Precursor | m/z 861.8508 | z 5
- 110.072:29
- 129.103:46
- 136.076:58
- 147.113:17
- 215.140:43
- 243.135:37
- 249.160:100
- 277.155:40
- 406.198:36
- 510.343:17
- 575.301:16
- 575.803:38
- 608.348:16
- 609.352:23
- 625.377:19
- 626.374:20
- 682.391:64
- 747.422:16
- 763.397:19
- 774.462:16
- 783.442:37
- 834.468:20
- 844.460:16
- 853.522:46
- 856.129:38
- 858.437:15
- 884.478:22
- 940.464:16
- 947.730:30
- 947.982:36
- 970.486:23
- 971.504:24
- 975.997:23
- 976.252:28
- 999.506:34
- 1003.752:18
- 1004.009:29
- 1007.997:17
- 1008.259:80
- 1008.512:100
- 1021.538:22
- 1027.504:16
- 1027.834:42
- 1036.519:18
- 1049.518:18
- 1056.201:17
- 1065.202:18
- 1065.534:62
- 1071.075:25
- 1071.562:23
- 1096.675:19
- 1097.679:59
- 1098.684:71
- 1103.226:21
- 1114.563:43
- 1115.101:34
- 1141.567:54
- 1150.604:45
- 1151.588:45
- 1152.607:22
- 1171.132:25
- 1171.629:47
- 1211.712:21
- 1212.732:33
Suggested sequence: YIEISGYKGTVNELEKDPEFYLSHPLGILDTTGDIHLK
P(correct): 90%
Molecular formula: C197H302N46O62
Monoisotopic mass: 4304.1893 Da
Explained intensity: 38%
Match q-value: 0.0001
Species: Methanococcus maripaludis
Precursor neutral mass: 4304.218 Da
Order not fixed by the main ion series: Y1-I2, I4-D17, P18-L26, I35-L37
Fragment annotation:
- b26 3+, 1008.512
- a2, 249.160
- y6, 682.391
- b28 3+ 13C, 1065.534
- Imm-Y, 136.076
- y1-H2O, 129.103
- b27 3+ 13C, 1027.834
- b2, 277.155
- y7, 783.442
- b3, 406.198
- y9, 999.506
- Imm-H, 110.072
- b17 2+, 970.486
- y8, 884.478
- y5, 625.377
- b28 3+, 1065.202
- y1, 147.113
- y4, 510.343
- b27 3+, 1027.504
- y5-NH3, 608.348
- precursor-NH3 5+, 858.437

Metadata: The study covers Nitratidesulfovibrio vulgaris str. Hildenborough and Methanococcus maripaludis S2. Recorded for this sample: treatment: monoculture; material: whole cells; medium: CCMA medium, anaerobic, 37 °C; time: stationary phase. Protein digestion was performed with trypsin. Which instrument and fragmentation? Orbitrap Exploris 480 and HCD.